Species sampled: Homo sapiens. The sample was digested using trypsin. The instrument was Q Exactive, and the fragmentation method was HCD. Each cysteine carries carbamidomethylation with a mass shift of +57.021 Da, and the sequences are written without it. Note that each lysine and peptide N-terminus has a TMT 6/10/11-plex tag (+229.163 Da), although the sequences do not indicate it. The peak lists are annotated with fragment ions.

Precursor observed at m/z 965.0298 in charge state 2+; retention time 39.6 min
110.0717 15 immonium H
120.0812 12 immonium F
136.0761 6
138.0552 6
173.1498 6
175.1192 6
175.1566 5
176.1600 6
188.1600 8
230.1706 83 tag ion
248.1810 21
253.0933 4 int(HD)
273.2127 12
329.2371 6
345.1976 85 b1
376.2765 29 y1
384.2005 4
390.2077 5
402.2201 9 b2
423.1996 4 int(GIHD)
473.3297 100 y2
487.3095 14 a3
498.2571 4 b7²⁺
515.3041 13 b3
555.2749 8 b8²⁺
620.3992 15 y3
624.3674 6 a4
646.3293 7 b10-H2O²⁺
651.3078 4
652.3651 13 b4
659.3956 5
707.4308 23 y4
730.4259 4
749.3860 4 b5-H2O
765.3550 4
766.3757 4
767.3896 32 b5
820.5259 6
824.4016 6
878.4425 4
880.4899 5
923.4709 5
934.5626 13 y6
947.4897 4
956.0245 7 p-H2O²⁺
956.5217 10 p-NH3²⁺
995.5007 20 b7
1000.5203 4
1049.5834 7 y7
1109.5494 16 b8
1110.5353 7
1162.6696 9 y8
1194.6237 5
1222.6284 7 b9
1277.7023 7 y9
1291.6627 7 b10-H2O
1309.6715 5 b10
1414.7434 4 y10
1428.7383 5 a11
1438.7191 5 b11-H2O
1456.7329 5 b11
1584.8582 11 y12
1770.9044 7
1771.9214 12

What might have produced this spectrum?
N[Deamidated]GIHDLDNISFPK
Assignment confidence: almost certain

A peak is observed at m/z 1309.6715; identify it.
Peak at m/z 1309.6715, assigned b10: the first 10 residues (NGIHDLDNIS), charge 1+.

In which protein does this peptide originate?
Proteasome subunit beta type-2 (PSMB2, P49721), residues 186 to 198.